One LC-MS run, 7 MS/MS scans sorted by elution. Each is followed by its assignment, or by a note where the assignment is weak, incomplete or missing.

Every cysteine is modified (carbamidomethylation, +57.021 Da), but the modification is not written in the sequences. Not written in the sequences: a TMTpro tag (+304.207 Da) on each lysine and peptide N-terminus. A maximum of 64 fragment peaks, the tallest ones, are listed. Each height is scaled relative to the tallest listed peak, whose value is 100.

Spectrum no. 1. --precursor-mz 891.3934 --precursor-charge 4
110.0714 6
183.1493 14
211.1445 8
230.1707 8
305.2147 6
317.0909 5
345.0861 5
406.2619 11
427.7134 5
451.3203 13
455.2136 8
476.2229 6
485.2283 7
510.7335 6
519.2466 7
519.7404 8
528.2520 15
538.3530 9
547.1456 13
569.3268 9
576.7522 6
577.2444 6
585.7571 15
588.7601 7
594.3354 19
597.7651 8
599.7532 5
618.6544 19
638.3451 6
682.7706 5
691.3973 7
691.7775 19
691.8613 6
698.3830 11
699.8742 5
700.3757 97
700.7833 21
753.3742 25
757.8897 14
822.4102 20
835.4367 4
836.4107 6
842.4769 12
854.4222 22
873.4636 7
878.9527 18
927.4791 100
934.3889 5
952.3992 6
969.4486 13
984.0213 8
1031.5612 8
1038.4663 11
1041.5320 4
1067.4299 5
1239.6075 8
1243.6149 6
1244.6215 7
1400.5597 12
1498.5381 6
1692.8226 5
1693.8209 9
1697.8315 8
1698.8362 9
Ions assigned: Imm-H = 110.0714, int. IP-CO = 183.1493, int. IP = 211.1445, whole tag = 305.2147, b1 = 406.2619, y1 = 451.3203, int. PLED = 455.2136, y2 = 538.3530, int. YS(ph)DT = 547.1456, b2 = 569.3268, y7++ = 594.3354, y13+++ = 618.6544, b3-H3PO4 = 638.3451, y9-NH3++ = 691.8613, y3 = 698.3830, y9++ = 700.3757, b4-H3PO4 = 753.3742, y10++ = 757.8897, y11++ = 822.4102, y4 = 835.4367, b5-H3PO4 = 854.4222, y12++ = 878.9527, y13++ = 927.4791, b5-H2O = 934.3889, b5 = 952.3992, b6-H3PO4 = 969.4486, y14++ = 984.0213, y6 = 1031.5612, y15++ = 1041.5320, b6 = 1067.4299, b10-H3PO4 = 1498.5381
Best hit: TYS(ph)DTDSCS(ph)DIPLEDPDRPVHCSK (favoured); TYS(ph)DTDS(ph)CSDIPLEDPDRPVHCSK (outside chance)
The doubt is over which residue is modified.

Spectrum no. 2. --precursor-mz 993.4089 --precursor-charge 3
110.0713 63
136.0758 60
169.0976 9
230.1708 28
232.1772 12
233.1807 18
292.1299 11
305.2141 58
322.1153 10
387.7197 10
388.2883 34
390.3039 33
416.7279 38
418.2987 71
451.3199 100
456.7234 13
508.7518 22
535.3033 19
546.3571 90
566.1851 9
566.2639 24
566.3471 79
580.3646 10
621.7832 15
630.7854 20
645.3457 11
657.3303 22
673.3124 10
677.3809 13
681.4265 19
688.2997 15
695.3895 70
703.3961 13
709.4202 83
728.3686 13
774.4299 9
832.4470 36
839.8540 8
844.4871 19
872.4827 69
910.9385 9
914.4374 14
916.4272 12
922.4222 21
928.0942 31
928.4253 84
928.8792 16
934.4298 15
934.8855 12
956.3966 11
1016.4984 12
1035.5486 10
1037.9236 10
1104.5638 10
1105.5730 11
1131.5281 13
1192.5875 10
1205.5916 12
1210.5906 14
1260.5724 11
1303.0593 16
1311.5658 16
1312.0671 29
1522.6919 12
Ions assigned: Imm-H = 110.0713, Imm-Y = 136.0758, int. QY = 292.1299, whole tag = 305.2141, a1 = 390.3039, y4++ = 416.7279, b1 = 418.2987, y1 = 451.3199, y6-H3PO4++ = 508.7518, b2 = 546.3571, y7-H3PO4++ = 566.2639, y2 = 566.3471, y8-H3PO4++ = 630.7854, y3-H2O = 677.3809, a3 = 681.4265, y9-H3PO4++ = 688.2997, y3 = 695.3895, b3 = 709.4202, y4 = 832.4470, y12-H3PO4++ = 839.8540, a4 = 844.4871, b4 = 872.4827, y6-H3PO4 = 1016.4984, b5 = 1035.5486, b6-H3PO4 = 1104.5638, b6-H3PO4 isotope = 1105.5730, y7-H3PO4 = 1131.5281, y8-H3PO4 = 1260.5724, b10-H3PO4 = 1522.6919
Best hit: LQYYYS(ph)SSEDEDS(ph)DHEDK (probable); LQYYYSSS(ph)EDEDS(ph)DHEDK (outside chance); LQYYYSS(ph)SEDEDS(ph)DHEDK (outside chance)
The doubt is over which residue is modified.

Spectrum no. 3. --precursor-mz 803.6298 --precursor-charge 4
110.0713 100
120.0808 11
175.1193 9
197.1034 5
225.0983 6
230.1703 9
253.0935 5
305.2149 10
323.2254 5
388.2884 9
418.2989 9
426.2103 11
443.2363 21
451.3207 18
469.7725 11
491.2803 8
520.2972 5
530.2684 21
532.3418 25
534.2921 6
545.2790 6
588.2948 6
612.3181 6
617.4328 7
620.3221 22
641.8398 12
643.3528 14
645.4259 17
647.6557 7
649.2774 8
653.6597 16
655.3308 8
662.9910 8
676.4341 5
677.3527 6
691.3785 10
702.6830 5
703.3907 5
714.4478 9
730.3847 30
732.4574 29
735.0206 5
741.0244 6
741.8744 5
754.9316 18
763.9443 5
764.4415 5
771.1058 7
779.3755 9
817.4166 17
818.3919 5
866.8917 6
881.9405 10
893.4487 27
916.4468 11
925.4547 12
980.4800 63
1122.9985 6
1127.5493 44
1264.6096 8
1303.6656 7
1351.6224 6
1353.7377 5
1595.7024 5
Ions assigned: Imm-H = 110.0713, Imm-F = 120.0808, y1 = 175.1193, int. SH-CO = 197.1034, int. SH = 225.0983, int. HD = 253.0935, whole tag = 305.2149, b1 = 418.2989, y4-NH3 = 426.2103, y4 = 443.2363, b6-H3PO4++ = 469.7725, y5 = 530.2684, b2 = 532.3418, b7-H3PO4++ = 534.2921, a3 = 617.4328, b9-H3PO4++ = 641.8398, y6 = 643.3528, b3 = 645.4259, b10-H3PO4++ = 691.3785, b4-H2O = 714.4478, y7 = 730.3847, b4 = 732.4574, b12-H3PO4++ = 817.4166, y15++ = 866.8917, b13-H3PO4++ = 881.9405, y8 = 893.4487, b14-H3PO4++ = 925.4547, y9 = 980.4800, y20-H3PO4++ = 1122.9985, y10 = 1127.5493, y11 = 1264.6096, y14 = 1595.7024
Best hit: LNLSHS(ph)ETNVHDESHFSYSLSPGNR (probable)

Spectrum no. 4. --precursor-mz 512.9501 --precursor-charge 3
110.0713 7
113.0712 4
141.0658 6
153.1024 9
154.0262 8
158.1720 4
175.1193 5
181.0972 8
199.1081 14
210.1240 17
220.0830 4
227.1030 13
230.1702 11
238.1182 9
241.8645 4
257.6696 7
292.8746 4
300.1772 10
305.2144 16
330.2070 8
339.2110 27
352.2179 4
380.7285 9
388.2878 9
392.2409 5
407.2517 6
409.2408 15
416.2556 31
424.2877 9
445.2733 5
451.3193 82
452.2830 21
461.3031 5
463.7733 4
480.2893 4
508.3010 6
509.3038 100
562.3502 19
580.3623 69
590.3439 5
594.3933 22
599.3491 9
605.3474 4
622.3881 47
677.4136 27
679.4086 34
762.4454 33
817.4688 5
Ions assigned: int. PE-CO = 199.1081, int. PE = 227.1030, whole tag = 305.2144, y3-H2O++ = 330.2070, y3++ = 339.2110, y4-H3PO4++ = 380.7285, y5-H3PO4++ = 409.2408, a1 = 424.2877, y1 = 451.3193, b1 = 452.2830, prec-H3PO4+++ = 480.2893, b2 = 509.3038, y2-H2O = 562.3502, y2 = 580.3623, a3 = 594.3933, b3 = 622.3881, y3 = 677.4136, b4 = 679.4086, b5-H3PO4 = 762.4454, y5-H3PO4 = 817.4688
Best hit: FGLGT(ph)PEK (secure)

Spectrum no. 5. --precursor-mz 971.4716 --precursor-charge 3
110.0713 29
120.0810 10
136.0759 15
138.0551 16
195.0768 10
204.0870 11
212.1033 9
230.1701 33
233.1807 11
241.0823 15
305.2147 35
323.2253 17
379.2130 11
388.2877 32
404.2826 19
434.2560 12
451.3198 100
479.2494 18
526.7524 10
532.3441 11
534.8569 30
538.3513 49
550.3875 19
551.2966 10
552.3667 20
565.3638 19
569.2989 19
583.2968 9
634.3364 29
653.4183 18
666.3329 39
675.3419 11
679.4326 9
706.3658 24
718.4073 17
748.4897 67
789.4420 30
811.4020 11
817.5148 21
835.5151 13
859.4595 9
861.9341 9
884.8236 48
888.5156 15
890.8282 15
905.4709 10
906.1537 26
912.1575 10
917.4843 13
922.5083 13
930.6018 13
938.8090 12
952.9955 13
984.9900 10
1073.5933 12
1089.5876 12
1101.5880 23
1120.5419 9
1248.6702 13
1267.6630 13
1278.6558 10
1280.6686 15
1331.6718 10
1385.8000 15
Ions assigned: whole tag = 305.2147, b1 = 434.2560, y1 = 451.3198, b6++ = 526.7524, y2 = 538.3513, b7++ = 583.2968, b3 = 634.3364, b9-H3PO4++ = 666.3329, y4 = 748.4897, y5-H3PO4 = 817.5148, b5 = 905.4709, y6-H3PO4 = 930.6018, prec-H3PO4+++ = 938.8090, b7-CH4SO = 1101.5880, b9-H3PO4 = 1331.6718, y10-H3PO4 = 1385.8000
Best hit: EAERDM(ox)LPS(ph)PEQTLS(ph)PLSK (probable); EAERDM(ox)LPS(ph)PEQT(ph)LSPLSK (outside chance)
The doubt is over which residue is modified.

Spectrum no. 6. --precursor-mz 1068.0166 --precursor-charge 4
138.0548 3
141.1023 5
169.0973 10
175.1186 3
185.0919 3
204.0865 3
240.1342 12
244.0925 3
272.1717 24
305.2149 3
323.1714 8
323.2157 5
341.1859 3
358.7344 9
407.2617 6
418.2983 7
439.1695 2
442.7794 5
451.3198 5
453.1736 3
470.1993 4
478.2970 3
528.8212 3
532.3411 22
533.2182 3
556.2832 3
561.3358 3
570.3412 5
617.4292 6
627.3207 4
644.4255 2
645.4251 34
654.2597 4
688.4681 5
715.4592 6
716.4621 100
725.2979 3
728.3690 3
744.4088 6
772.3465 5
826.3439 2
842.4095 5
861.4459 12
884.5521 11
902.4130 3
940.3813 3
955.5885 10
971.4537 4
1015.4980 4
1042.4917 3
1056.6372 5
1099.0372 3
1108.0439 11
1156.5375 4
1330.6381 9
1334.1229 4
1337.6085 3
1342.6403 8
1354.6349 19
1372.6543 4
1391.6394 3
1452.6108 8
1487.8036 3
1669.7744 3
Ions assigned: int. AP-CO = 141.1023, int. AP = 169.0973, y1 = 175.1186, int. PS = 185.0919, int. APA = 240.1342, int. NE = 244.0925, y2 = 272.1717, whole tag = 305.2149, b1 = 418.2983, y3 = 439.1695, int. PSGNN = 470.1993, b2 = 532.3411, y5-H3PO4 = 556.2832, a3 = 617.4292, y6-H3PO4 = 627.3207, b3 = 645.4251, y5 = 654.2597, a4 = 688.4681, b4 = 716.4621, y6 = 725.2979, y7-H3PO4 = 728.3690, y7 = 826.3439, y8-H3PO4 = 842.4095, b6 = 884.5521, y8 = 940.3813, b7 = 955.5885, y9-H3PO4 = 971.4537, y10-H3PO4 = 1042.4917, b8 = 1056.6372, y21-H3PO4++ = 1108.0439, y11-H3PO4 = 1156.5375, y26-H3PO4++ = 1342.6403, y13-H3PO4 = 1354.6349, y13 = 1452.6108, b12 = 1487.8036, y16-H3PO4 = 1669.7744
Best hit: LNLAPAATTSNEPSGNNPPTHLSLDPTNAENTASQS(ph)PR (secure)

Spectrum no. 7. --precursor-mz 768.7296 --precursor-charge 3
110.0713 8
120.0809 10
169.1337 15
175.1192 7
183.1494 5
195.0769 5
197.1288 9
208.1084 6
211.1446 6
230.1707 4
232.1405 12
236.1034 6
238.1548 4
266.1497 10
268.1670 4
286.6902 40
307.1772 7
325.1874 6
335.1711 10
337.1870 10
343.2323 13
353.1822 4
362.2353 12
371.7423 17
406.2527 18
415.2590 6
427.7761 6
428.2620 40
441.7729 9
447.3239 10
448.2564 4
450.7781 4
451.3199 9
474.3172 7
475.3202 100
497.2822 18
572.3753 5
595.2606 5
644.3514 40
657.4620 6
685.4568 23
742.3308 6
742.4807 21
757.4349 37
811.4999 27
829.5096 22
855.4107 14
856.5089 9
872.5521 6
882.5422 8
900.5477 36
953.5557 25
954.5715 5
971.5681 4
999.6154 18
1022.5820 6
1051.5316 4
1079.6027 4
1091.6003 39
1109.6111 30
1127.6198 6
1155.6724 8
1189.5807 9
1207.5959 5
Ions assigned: Imm-F = 120.0809, int. PV-CO = 169.1337, y1 = 175.1192, int. LP-CO = 183.1494, int. PV = 197.1288, int. LP = 211.1446, y2 = 232.1405, int. PLG = 268.1670, b1 = 362.2353, y4 = 428.2620, a2 = 447.3239, b2 = 475.3202, y5-H3PO4 = 497.2822, b3 = 572.3753, y5 = 595.2606, y6-H3PO4 = 644.3514, a4 = 657.4620, b4 = 685.4568, y6 = 742.3308, b5 = 742.4807, y7-H3PO4 = 757.4349, b6-H2O = 811.4999, b6 = 829.5096, y7 = 855.4107, y8-H3PO4 = 856.5089, a7 = 872.5521, b7-H2O = 882.5422, b7 = 900.5477, y9-H3PO4 = 953.5557, b8 = 999.6154, y9 = 1051.5316, b10-H3PO4 = 1155.6724, y11-H3PO4 = 1207.5959
Best hit: GLPLGSAVSS(ph)PVLFS(ph)PVGR (favoured); GLPLGSAVS(ph)SPVLFS(ph)PVGR (outside chance)
The doubt is over which residue is modified.

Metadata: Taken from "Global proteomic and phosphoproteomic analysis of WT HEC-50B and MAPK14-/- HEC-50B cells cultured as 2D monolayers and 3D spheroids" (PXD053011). Species sampled: Homo sapiens. Sample details: strain: HEC-50B; material: cells; time: 12 days culture; extract: phosphopeptides (Fe-NTA enrichment); mixed conditions: wild type and MAPK14 knockout, 2D monolayer and 3D spheroid; fraction: 1. Digestion: trypsin. Setup: Orbitrap Exploris 480, HCD.